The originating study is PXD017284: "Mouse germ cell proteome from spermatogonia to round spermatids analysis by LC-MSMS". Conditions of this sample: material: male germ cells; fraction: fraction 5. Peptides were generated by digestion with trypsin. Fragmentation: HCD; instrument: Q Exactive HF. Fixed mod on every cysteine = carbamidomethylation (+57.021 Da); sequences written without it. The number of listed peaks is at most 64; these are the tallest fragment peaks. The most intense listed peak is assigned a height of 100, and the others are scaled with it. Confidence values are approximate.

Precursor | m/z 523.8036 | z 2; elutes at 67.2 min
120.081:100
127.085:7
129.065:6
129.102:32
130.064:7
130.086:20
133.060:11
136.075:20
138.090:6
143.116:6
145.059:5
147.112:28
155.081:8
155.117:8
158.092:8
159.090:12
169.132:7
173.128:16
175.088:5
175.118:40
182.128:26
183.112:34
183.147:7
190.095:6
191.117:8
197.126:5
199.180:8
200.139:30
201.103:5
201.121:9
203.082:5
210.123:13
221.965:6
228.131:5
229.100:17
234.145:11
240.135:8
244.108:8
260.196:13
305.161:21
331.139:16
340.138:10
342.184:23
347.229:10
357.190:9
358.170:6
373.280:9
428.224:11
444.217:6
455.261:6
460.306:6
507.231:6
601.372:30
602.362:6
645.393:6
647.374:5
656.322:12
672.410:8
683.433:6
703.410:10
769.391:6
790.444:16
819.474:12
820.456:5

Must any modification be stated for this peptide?
None to report.

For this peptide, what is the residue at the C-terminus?
Lysine (K).

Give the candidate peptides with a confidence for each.
QVFAPMLLK (99%)

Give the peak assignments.
m/z 120.081: imm F
m/z 129.102: y1-H2O
m/z 200.139: a2
m/z 601.372: y5
m/z 147.112: y1
m/z 342.184: int(PML)
m/z 130.086: y1-NH3
m/z 260.196: y2
m/z 210.123: b2-H2O
m/z 656.322: b6-H2O
m/z 819.474: y7
m/z 428.224: b4-H2O
m/z 373.280: y3
m/z 357.190: b3-H2O
m/z 672.410: y6
m/z 228.131: b2